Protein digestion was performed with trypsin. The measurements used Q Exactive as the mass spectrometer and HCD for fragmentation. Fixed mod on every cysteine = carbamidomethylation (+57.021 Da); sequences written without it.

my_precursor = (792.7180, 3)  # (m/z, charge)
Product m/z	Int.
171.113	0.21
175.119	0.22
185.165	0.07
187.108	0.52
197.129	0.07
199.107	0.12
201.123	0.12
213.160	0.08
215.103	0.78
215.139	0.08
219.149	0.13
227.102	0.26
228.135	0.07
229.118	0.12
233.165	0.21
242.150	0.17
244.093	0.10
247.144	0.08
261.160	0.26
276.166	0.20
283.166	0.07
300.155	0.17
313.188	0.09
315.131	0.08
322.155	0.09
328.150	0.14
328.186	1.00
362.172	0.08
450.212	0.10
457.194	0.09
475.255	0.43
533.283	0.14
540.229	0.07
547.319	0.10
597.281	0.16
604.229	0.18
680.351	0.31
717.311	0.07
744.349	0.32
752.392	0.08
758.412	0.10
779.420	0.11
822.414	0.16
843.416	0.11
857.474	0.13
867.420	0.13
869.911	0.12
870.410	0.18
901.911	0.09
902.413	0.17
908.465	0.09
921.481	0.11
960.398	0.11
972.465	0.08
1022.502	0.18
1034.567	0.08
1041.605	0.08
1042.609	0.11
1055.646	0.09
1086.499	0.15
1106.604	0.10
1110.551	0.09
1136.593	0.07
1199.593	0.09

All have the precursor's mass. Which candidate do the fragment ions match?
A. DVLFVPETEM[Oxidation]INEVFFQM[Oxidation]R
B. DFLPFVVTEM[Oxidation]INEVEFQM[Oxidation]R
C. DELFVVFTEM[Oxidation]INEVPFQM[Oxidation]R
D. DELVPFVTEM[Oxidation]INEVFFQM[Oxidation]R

(A)
Looking at matched b and y ions, we get 13 for A, 4 for B, 4 for C and 9 for D.

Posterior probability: 99%
Matched peaks: 175.119 -> y1+, 322.155 -> y2+, 450.212 -> y3+, 597.281 -> y4+, 744.349 -> y5+, 843.416 -> y6+, 972.465 -> y7+, 1086.499 -> y8+, 1199.593 -> y9+, 901.911 -> y14++, 215.103 -> b2+, 328.186 -> b3+, 475.255 -> b4+, 533.283 -> y4-CH4SO+, 680.351 -> y5-CH4SO+, 779.420 -> y6-CH4SO+, 908.465 -> y7-CH4SO+, 1022.502 -> y8-CH4SO+, 869.911 -> y14-CH4SO++, 187.108 -> a2+, 328.150 -> internal PET, 457.194 -> internal PETE, 604.229 -> internal PETEM[Oxidation], 717.311 -> internal PETEM[Oxidation]I, 870.410 -> y14-CH4SO++ iso1, 902.413 -> y14++ iso1